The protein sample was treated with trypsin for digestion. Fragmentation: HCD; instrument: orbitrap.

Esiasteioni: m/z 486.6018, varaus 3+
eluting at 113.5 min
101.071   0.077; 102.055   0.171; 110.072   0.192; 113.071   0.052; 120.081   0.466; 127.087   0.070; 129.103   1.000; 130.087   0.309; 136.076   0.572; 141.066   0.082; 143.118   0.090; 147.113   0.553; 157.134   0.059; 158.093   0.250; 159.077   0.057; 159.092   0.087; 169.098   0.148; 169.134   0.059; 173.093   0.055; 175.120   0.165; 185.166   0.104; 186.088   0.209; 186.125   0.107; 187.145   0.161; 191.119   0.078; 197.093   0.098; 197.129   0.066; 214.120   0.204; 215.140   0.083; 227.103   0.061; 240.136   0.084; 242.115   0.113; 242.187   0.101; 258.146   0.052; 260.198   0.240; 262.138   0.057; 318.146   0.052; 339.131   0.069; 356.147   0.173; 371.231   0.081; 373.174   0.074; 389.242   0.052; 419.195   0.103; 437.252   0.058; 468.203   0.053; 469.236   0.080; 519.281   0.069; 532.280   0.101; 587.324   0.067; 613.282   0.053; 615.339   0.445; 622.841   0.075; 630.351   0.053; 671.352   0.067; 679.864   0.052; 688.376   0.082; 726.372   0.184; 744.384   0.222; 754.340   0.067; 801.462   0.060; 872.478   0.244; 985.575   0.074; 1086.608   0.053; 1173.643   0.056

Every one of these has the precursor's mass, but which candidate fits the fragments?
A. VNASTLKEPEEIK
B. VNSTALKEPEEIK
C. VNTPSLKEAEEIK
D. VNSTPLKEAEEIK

Answer: A
How many b and y ions match? 12 for A, 10 for B, 6 for C and 6 for D.

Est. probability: 99%
Fragment assignments: y1 (147.11) | y2 (260.20) | y3 (389.24) | y5 (615.34) | y6 (744.38) | y7 (872.48) | y9 (1086.61) | y10 (1173.64) | y10^2+ (587.32) | y11^2+ (622.84) | y12^2+ (679.86) | b2 (214.12) | y1-H2O (129.10) | y1-NH3 (130.09) | y2-H2O (242.19) | y3-H2O (371.23) | y6-H2O (726.37) | y12-NH3^2+ (671.35) | b2-NH3 (197.09) | a2 (186.13) | EPE internal (356.15) | imm E (102.06)